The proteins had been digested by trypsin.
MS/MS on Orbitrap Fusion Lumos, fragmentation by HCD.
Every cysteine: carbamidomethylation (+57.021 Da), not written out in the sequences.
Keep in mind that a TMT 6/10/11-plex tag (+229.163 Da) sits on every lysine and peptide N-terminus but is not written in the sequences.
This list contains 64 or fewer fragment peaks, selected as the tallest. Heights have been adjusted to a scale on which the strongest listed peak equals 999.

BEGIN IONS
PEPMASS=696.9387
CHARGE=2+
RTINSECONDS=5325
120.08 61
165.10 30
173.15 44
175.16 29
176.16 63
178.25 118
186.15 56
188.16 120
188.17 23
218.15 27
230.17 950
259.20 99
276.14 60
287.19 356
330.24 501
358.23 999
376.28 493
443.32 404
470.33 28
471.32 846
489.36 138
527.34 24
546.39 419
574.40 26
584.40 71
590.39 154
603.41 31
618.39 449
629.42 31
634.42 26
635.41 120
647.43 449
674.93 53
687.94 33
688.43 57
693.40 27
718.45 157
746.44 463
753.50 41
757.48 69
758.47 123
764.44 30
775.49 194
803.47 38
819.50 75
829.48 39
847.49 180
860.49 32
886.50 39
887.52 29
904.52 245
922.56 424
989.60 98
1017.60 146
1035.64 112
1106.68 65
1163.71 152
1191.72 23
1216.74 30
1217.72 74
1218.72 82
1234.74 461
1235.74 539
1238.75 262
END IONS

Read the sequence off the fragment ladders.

The uncharged mass of the precursor at m/z 696.9387 (2+) is 1391.863 Da.

y-ion ladder, read starting at the C-terminus, from H2O plus a proton (19.018):
y1 376.28: +357.26 = K(+229.16)
y2 489.36: +113.08 = L/I
y3 546.39: +57.03 = G
y4 647.43: +101.04 = T
y5 775.49: +128.06 = Q
y6 922.56: +147.07 = F
y7 1035.64: +113.08 = L/I
y8 1106.68: +71.04 = A
The gap from the last y ion to the whole peptide (MH+) is 286.19, which corresponds to G with the terminal +229.16

b series read N-terminus first; origin at a proton (1.007):
b1 287.19: +286.18 = G with the terminal +229.16
b2 358.23: +71.04 = A
b3 471.32: +113.09 = L/I
b4 618.39: +147.07 = F
b5 746.44: +128.05 = Q
b6 847.49: +101.05 = T
b7 904.52: +57.03 = G
b8 1017.60: +113.08 = L/I
Last b -> MH+ - H2O (whole peptide): 357.26 = K(+229.16)

Peptide match GAIFQTGLK; calc. mass 1391.854 Da. The mass differences alone cannot distinguish L from I.

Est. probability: 99%
Matched peaks: 120.08 immonium F, 230.17 cleaved tag, 259.20 a1, 276.14 int(FQ), 287.19 b1, 330.24 a2, 358.23 b2, 376.28 y1, 443.32 a3, 471.32 b3, 489.36 y2, 546.39 y3, 590.39 a4, 618.39 b4, 629.42 y4-H2O, 647.43 y4, 687.94 precursor-H2O++, 688.43 precursor-NH3++, 718.45 a5, 746.44 b5, 757.48 y5-H2O, 758.47 y5-NH3, 775.49 y5, 819.50 a6, 829.48 b6-H2O, 847.49 b6, 886.50 b7-H2O, 904.52 b7, 922.56 y6, 989.60 a8, 1017.60 b8, 1035.64 y7, 1106.68 y8